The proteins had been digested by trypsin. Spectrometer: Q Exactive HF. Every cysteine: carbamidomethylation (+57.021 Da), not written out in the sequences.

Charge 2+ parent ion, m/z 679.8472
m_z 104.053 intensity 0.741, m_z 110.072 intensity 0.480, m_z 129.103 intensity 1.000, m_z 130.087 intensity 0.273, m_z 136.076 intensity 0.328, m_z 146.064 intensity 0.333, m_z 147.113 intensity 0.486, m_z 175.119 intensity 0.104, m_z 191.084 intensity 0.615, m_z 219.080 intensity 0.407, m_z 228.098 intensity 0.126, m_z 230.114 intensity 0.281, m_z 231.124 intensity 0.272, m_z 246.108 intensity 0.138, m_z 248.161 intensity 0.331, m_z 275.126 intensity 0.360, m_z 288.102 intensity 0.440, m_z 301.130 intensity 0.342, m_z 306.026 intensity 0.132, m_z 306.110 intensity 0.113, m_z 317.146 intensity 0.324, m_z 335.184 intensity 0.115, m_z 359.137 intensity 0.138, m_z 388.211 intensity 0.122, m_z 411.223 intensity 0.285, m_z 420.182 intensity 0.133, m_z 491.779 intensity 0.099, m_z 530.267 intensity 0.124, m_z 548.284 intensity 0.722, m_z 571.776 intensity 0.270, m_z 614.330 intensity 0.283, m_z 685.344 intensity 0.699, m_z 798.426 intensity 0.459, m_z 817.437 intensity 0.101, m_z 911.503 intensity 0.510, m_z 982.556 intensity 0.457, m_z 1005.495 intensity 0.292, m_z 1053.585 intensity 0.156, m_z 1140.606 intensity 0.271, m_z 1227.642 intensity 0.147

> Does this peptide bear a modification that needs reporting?
None to report.

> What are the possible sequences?
MSSAALIHHYTK (confident)

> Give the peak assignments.
104.053 [imm. M], 110.072 [imm. H], 129.103 [y1-18], 130.087 [y1-17], 136.076 [imm. Y], 147.113 [y1], 191.084 [a2], 219.080 [b2], 228.098 [SSA-18 internal], 230.114 [SAA internal], 246.108 [SSA internal], 248.161 [y2], 275.126 [HH internal], 288.102 [b3-18], 301.130 [HY internal], 306.110 [b3], 317.146 [SSAA internal], 359.137 [b4-18], 388.211 [IHH internal], 411.223 [y3], 491.779 [y8^2], 530.267 [y4-18], 548.284 [y4], 614.330 [y11^2], 685.344 [y5], 798.426 [y6], 911.503 [y7], 982.556 [y8], 1053.585 [y9], 1140.606 [y10], 1227.642 [y11]

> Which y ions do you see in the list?
y1, y2, y3, y4, y5, y6, y7, y8, y9, y10 and y11.

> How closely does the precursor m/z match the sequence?
Theory gives m/z 679.8479; the error is then -1.0 ppm.

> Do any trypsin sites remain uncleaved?
No site was missed.